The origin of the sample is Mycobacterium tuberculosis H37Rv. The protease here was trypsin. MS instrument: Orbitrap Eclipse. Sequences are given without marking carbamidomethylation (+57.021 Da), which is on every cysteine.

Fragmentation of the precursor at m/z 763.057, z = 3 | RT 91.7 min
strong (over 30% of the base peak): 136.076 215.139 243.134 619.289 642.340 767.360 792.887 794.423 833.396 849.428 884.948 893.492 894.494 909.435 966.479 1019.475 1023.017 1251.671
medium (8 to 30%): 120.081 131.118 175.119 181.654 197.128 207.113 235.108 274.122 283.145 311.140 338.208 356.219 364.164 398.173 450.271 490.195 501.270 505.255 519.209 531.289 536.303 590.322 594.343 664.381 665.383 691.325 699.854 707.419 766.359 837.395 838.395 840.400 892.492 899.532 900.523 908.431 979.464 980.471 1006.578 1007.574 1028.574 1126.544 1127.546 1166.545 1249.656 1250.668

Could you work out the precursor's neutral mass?
That works out to 2286.149 Da: (m/z − 1.00728) × 3.

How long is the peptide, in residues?
Its length is 21 residues.

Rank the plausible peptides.
ELLYAIGEDPDRDGLVATPSR
How sure: 99%
Other contenders: n/a

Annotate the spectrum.
- imm Y, 136.076
- y1, 175.119
- a2, 215.139
- b2, 243.134
- b3-H2O, 338.208
- b3, 356.219
- b4-H2O, 501.270
- y5, 531.289
- y10 2+, 536.303
- b5, 590.322
- y12 2+, 642.340
- y13 2+, 699.854
- y15 2+, 792.887
- y16 2+, 849.428
- y17 2+, 884.948
- y18 2+, 966.479
- y19 2+, 1023.017
Likely interfering peptide: AYYFAAAFPSACGK (2+), giving b2 235.108, y3 364.164, b3 398.173, y6 619.289, y7 766.359, y8 837.395, y9 908.431, y10 979.464, y11 1126.544